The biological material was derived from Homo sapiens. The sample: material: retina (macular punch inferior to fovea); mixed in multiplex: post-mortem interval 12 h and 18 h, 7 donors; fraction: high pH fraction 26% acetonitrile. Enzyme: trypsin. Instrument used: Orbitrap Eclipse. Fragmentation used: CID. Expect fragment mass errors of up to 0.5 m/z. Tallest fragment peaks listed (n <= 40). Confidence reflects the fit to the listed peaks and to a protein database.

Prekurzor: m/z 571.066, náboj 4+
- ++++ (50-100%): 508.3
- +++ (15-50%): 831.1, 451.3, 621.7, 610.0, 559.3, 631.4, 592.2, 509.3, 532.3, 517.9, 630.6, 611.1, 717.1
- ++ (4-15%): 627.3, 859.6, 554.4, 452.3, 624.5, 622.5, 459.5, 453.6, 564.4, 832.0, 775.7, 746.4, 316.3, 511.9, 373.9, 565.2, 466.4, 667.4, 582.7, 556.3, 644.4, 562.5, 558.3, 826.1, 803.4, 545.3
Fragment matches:
451.3 → y1
508.3 → y2
624.5 → y9++
826.1 → y12++
631.4 → b3
746.4 → b4
610.0 → b8++
667.4 → b9++
717.1 → b10++
831.1 → b12++
532.3 → b2 or y7++
452.3 → y1 M+1
509.3 → y2 M+1
Candidate: (tmtpro)-QVVDC(cam)QLADVNNIGK(tmtpro)
Estimated confidence: 0.99
Elemental formula: C85[13C]14H167N23[15N]4O31S | Calculated monoisotopic mass: 2280.2393 Da | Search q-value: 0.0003 | Protein: Cytosol aminopeptidase (LAP3, P28838) | Protein positions: 441-455 | Protein's organism: Homo sapiens